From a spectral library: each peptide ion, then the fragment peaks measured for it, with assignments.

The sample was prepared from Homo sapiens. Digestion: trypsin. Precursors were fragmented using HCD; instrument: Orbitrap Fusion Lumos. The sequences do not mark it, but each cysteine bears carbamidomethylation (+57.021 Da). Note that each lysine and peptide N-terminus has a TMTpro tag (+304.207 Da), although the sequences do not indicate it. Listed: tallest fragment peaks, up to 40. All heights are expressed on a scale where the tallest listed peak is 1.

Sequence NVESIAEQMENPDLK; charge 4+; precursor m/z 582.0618
1047.565	0.10 b7
1019.569	0.06 y6
918.522	0.16 b6
890.528	0.10 y5
847.486	0.23 b5
829.475	0.10 b5-H2O
776.485	0.61 y4
758.475	0.08 y4-H2O
734.401	0.72 b4
716.391	0.59 b4-H2O
679.432	0.25 y3
647.369	0.42 b3
564.405	0.59 y2
518.327	0.54 b2
490.332	0.10 a2
459.765	0.09
451.321	1.00 y1
419.258	0.43 b1
415.241	0.12
389.149	0.07 int. EQM
388.746	0.18 y4++
388.289	0.07
379.741	0.06 y4-H2O++
375.133	0.07 int. MEN
371.139	0.08 int. EQM-H2O
367.705	0.08
358.699	0.10
329.146	0.13 int. AEQ
305.215	0.09 tag ion
286.166	0.07
261.091	0.07 int. ME
258.109	0.07 int. EQ
240.098	0.11 int. EQ-H2O
213.087	0.23 int. PD
201.087	0.10 int. AE
185.092	0.06 int. PD-CO
178.407	0.57
173.129	0.10
167.082	0.07
120.081	0.09
Confidence in the match: 99%

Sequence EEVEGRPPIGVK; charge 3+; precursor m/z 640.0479
1609.890	0.14
1607.892	0.22
1605.882	0.17
1603.876	0.14
1601.874	0.07
1597.854	0.19
1595.856	0.17
1593.863	0.06
987.507	0.14 b6-NH3
914.600	0.39 y6
896.507	0.06
893.497	0.06
882.008	1.00
881.506	0.82
881.004	0.61
879.500	1.00
879.001	0.67
878.504	0.25
873.496	0.10
872.996	0.07
870.489	0.08
844.985	0.11
843.481	0.06
817.548	0.09 y5
791.411	0.16 b4
743.416	0.09
742.942	0.11 y11++
678.421	0.08 y10++
662.369	0.13 b3
607.410	0.18 y3
590.846	0.07
564.365	0.28 y8++
563.300	0.12 b2
502.770	0.31 b6++
488.773	0.06
457.803	0.22 y6++
451.320	0.17 y1
434.258	0.08 b1
230.170	0.14
178.406	0.54
Confidence in the match: 99%

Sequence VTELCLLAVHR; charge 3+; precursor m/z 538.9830
1020.572	0.08 b6
981.566	0.06 y8
907.488	0.36 b5
879.493	0.08 a5
868.482	0.36 y7
851.456	0.04 y7-NH3
816.479	0.27
747.458	0.58 b4
729.448	0.03 b4-H2O
719.462	0.07 a4
708.452	0.46 y6
634.374	1.00 b3
633.372	0.04
616.363	0.07 b3-H2O
606.379	0.08 a3
595.368	0.74 y5
578.341	0.05 y5-NH3
505.331	0.19 b2
487.321	0.13 b2-H2O
482.284	0.69 y4
465.257	0.05 y4-NH3
411.246	0.22 y3
408.743	0.08
404.283	0.26 b1
394.220	0.04 y3-NH3
376.288	0.04 a1
374.233	0.04
312.178	0.14 y2
308.685	0.03
298.187	0.05 y5++
295.151	0.10 y2-NH3
274.122	0.05 int. LC
252.146	0.07
246.127	0.10 int. LC-CO
199.181	0.03
178.410	0.34
178.403	0.14
175.119	0.28 y1
116.017	0.05
110.072	0.07 imm. H
Confidence in the match: 99%

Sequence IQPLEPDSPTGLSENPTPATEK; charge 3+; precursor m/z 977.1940
1377.719	0.04 y10
1184.648	0.19 b8
1166.639	0.06 b8-H2O
1161.644	0.07 y8
1097.617	0.12 b7
1047.601	0.38 y7
1029.590	0.04 y7-H2O
960.532	0.05
950.548	0.09 y6
885.537	1.00 b5
884.535	0.04
857.542	0.07 a5
849.501	0.78 y5
831.491	0.05 y5-H2O
756.494	0.22 b4
752.449	0.10 y4
728.500	0.04 a4
699.331	0.05
681.411	0.24 y3
680.431	0.04
668.325	0.06
640.330	0.04
580.363	0.16 y2
546.357	0.55 b2
537.230	0.05
480.209	0.04
451.320	0.23 y1
425.254	0.22 y5++
418.299	0.21 b1
416.248	0.09 y5-H2O++
390.304	0.04 a1
369.213	0.04 int. PTGL
305.214	0.04 tag ion
300.119	0.10 int. PDS
238.118	0.06
199.107	0.04 int. PT
178.410	0.31
178.403	0.14
171.113	0.06 int. GL
141.102	0.04
Confidence in the match: 99%